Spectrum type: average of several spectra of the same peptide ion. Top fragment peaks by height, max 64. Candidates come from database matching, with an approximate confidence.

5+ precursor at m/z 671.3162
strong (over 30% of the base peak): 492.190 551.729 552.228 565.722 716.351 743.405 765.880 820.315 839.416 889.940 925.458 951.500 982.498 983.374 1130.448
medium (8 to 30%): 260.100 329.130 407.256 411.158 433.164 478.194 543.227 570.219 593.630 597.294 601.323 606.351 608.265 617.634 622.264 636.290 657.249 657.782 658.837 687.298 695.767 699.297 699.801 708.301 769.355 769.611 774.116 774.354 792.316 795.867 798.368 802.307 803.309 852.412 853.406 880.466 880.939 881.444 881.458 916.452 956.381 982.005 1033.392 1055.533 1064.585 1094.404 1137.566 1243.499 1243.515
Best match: MQ(deam)PGYDHSYYFIATFVDDHIAHHAQFLK [99%]
Chemical formula: C157H214N38O43S | Calculated mass: 3351.5448 Da | Backbone bonds with an ion: 15 of 27 | Stretches of unproven order: M1-Y10, A24-Q25, F26-K28
Annotated peaks: [(407.256, "y3"), (606.351, "y5"), (743.405, "y6"), (880.466, "y7"), (951.500, "y8"), (1064.585, "y9"), (601.323, "y10++"), (658.837, "y11++"), (716.351, "y12++"), (765.880, "y13++"), (839.416, "y14++"), (889.940, "y15++"), (593.630, "y15+++"), (925.458, "y16++"), (982.005, "y17++"), (1055.533, "y18++"), (695.767, "b11++"), (880.939, "y15-H2O++"), (916.452, "y16-H2O++"), (433.164, "internal-PGYD"), (570.219, "internal-PGYDH"), (657.249, "internal-PGYDHS"), (881.444, "y15-H2O++ M+1"), (881.458, "y7 M+1"), (982.498, "y17++ M+1")]

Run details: Sampled organism(s): Zea mays. Fragmentation: CID.